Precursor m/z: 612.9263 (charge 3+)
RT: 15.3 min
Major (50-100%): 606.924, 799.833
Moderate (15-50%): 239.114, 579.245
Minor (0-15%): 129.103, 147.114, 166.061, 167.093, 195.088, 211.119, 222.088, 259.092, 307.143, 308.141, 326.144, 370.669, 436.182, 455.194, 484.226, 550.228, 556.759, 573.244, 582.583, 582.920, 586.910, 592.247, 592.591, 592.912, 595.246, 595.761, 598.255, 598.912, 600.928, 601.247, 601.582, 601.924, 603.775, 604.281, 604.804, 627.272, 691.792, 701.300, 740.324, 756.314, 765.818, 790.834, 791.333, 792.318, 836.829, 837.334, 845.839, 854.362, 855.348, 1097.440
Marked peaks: y1 +K (147.114), y2 +C[Carbamidomethyl] (307.143), y3 +E (436.182), y8 (1097.440), y9^2 +R (627.272), y10^2 +E (691.792), y11^2 +E (756.314), y12^2 +S (799.833), y13^3 +H (579.245), b2 +TH (239.114), b3 +S (326.144), b4 +E (455.194), b6 +ER (740.324), b6^2 (370.669), b9^2 +PFQ (556.759), b11^2 +C[Carbamidomethyl]E (701.300), b12^2 +E (765.818), b13^2 +C[Carbamidomethyl] (845.839), y1-H2O (129.103), y12-H2O^2 (790.834), y12-NH3^2 (791.333), b3-H2O (308.141), b8-NH3^2 (484.226), b13-H2O^2 (836.829), b13-NH3^2 (837.334), a2 (211.119), parent-H2O^3 (606.924), int(EE) (259.092)
Best candidate: THSEERPFQC[Carbamidomethyl]EEC[Carbamidomethyl]K
Chance of being right: 99%
PTMs: carbamidomethylation on C10 and carbamidomethylation on C13
Formula: C74H113N23O28S2
Error: +0.2 ppm
Share of listed intensity explained: 81%
Bond coverage: 10 of 13

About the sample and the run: Sample conditions: run type: standard. Note that fragmentation was by HCD. These are synthetic peptides, not a digest.